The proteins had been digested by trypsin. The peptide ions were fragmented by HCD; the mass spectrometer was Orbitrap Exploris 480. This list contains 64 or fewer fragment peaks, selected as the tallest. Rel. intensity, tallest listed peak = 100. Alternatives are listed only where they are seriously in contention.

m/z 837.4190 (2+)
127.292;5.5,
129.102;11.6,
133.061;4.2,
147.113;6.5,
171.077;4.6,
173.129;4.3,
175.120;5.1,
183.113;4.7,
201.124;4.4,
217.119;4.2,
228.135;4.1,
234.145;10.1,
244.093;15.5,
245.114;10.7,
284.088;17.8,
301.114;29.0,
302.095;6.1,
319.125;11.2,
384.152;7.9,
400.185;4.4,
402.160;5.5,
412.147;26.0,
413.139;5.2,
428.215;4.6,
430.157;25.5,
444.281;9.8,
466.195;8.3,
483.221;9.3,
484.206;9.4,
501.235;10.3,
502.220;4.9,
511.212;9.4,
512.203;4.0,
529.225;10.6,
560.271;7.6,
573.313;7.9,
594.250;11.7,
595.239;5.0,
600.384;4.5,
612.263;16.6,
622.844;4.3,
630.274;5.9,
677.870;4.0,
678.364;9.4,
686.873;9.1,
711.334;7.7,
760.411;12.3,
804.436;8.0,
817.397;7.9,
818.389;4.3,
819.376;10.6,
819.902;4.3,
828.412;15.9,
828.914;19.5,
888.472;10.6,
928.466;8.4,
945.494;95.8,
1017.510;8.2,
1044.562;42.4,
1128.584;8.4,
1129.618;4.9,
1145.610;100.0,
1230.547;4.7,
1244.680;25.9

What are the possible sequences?
EGDQVTVGQC(cam)RPLSK
P(correct): 99%

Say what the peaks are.
y10+ 1145.610, y8+ 945.494, y9+ 1044.562, internal GDQ 301.114, b4-H2O+ 412.147, y11+ 1244.680, b4+ 430.157, prec-H2O++ iso1 828.914, b3-H2O+ 284.088, b6-H2O+ 612.263, prec-H2O++ 828.412, internal DQ 244.093, y6+ 760.411, y1-H2O+ 129.102, y7+ 888.472, b5+ 529.225, y2+ 234.145, y4+ 444.281, b5-H2O+ 511.212, y12-NH3++ 678.364, y12++ 686.873, y10-NH3+ 1128.584, y8-NH3+ 928.466, y10++ 573.313, b7-H2O+ 711.334, y1+ 147.113, b3+ 302.095, b6+ 630.274, a4+ 402.160, internal GQC(cam)R 502.220, internal VT-H2O 183.113, b11+ 1230.547, y5+ 600.384, internal VT 201.124, internal GDQV 400.185, internal VT-CO 173.129, y11++ 622.844, y2-NH3+ 217.119, internal QV 228.135, b5-NH3+ 512.203, y12-H2O++ 677.870